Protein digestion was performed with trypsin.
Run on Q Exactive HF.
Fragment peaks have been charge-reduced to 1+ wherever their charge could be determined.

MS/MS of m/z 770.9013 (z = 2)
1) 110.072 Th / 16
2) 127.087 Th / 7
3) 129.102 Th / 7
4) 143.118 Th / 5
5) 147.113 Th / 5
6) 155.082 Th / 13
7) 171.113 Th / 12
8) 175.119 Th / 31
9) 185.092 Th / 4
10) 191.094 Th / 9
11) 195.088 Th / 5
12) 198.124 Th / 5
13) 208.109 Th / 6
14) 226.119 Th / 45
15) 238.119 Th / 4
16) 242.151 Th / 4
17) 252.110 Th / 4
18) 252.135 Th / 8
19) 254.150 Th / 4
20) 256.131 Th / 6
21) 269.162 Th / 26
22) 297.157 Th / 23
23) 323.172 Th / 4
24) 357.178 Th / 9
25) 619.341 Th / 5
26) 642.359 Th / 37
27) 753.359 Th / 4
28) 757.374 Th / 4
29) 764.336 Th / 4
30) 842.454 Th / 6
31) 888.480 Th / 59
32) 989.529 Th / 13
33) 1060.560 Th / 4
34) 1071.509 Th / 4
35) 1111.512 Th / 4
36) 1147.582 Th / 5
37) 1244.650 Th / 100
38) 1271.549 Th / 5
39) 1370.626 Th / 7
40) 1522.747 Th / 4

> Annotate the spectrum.
147.11: y1; 619.34: y7; 888.48: y10; 989.53: y11; 1060.56: y12; 1244.65: y14; 155.08: b2; 226.12: b3; 297.16: b4; 129.10: y1-H2O; 208.11: b3-H2O; 127.09: a2; 198.12: a3; 269.16: a4; 143.12: int. GL-CO; 171.11: int. GL; 185.09: int. PS; 238.12: int. APS-H2O; 256.13: int. APS; 357.18: int. PSAT

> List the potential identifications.
GPAAPSATPATSGGTGLK
Conf.: firm, 99%
Lower-ranked matches: nothing close

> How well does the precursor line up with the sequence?
With a calculated m/z of 770.9019, the error comes to -0.8 ppm.

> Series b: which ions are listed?
b2, b3 and b4.

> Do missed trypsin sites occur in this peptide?
None.

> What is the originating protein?
Sensor histidine kinase DesK (desK12, A0ABY3Z9M4), residues 395 to 412.